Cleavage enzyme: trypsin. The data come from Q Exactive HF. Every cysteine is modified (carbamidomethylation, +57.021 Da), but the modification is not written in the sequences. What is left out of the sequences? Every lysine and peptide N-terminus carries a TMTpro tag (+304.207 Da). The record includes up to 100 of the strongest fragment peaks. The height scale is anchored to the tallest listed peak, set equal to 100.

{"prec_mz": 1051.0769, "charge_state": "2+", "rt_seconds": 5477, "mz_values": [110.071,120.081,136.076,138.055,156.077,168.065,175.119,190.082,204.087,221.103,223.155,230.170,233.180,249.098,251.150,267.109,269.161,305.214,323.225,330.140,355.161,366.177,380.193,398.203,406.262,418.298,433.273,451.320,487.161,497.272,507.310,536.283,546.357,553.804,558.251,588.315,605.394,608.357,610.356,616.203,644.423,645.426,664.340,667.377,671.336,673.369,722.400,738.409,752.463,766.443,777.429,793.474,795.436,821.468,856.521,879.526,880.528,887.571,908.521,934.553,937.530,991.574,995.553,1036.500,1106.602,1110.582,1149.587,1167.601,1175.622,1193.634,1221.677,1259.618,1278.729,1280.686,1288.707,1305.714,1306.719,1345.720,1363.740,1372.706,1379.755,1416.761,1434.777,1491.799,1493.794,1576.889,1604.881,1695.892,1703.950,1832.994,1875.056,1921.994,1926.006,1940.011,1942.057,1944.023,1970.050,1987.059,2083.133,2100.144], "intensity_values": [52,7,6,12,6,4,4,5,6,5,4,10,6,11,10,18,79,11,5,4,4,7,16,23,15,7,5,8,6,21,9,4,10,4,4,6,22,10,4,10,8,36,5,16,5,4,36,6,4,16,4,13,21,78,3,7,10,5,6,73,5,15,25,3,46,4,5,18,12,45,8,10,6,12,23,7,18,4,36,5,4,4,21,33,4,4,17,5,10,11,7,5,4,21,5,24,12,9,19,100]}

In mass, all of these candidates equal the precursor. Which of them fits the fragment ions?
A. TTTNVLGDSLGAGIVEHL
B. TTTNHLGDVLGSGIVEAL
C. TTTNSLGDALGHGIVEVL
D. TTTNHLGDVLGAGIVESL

Pick A, TTTNVLGDSLGAGIVEHL.

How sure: 0.99
Interpreted peaks: H immonium (110.071) | internal-EH-H2O (249.098) | y2-H2O (251.150) | internal-EH (267.109) | y2 (269.161) | whole tag (305.214) | internal-VEH (366.177) | y3-H2O (380.193) | y3 (398.203) | b1 (406.262) | y4 (497.272) | b2 (507.310) | b3 (608.357) | y5 (610.356) | y6 (667.377) | b4 (722.400) | y7 (738.409) | y8-H2O (777.429) | a5 (793.474) | y8 (795.436) | b5 (821.468) | y9 (908.521) | b6 (934.553) | b7 (991.574) | y10 (995.553) | b8 (1106.602) | y11 (1110.582) | y12-H2O (1149.587) | y12 (1167.601) | b9-H2O (1175.622) | b9 (1193.634) | a10 (1278.729) | y13 (1280.686) | b10-H2O (1288.707) | b10 (1306.719) | b11-H2O (1345.720) | b11 (1363.740) | y14 (1379.755) | b12-H2O (1416.761) | b12 (1434.777) | b13 (1491.799) | y15 (1493.794) | a14 (1576.889) | b14 (1604.881) | y17 (1695.892) | b15 (1703.950) | b16 (1832.994) | a17 (1942.057) | b17 (1970.050)